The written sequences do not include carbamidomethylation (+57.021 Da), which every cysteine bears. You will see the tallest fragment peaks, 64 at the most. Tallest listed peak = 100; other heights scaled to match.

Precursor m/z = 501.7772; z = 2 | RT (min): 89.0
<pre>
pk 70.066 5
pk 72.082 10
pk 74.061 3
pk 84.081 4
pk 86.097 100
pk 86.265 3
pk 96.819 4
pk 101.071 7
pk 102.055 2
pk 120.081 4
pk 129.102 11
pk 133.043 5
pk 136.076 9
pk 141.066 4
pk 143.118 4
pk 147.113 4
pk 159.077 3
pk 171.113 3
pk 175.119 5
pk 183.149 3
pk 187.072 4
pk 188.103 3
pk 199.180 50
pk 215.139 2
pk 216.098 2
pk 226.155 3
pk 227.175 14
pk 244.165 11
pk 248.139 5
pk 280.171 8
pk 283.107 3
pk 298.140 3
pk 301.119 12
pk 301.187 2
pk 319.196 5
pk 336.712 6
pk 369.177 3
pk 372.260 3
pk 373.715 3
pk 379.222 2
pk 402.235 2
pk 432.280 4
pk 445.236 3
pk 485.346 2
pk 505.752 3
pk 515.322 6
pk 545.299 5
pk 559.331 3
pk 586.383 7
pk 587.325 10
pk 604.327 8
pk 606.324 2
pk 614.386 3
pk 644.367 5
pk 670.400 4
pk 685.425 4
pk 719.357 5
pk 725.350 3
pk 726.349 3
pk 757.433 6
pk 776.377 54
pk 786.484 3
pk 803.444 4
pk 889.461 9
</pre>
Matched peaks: 147.113 = y1 +K, 319.196 = y3 +TA, 432.280 = y4 +L, 604.327 = y6 +GD, 719.357 = y7 +N[Deamidated], 776.377 = y8 +G, 889.461 = y9 +L, 445.236 = y9^2, 227.175 = b2 +IL, 129.102 = y1-18, 301.187 = y3-18, 199.180 = a2, 143.118 = internal LG-28, 171.113 = internal LG, 215.139 = internal LT, 74.061 = imm T, 84.081 = imm K-17, 86.097 = imm L/I
Leading candidate: ILGN[Deamidated]GDLTAK [99%]
Calculated mass: 1001.5393 Da; Precursor mass error: +0.5 ppm; Share of listed intensity explained: 58%; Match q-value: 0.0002; Order taken from the database: G5-D6, T8-A9

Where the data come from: Sample conditions: organism: Synechococcus; treatment: uninfected. Proteins were digested with trypsin. Peptides were fragmented with HCD and the spectra were recorded on Q Exactive.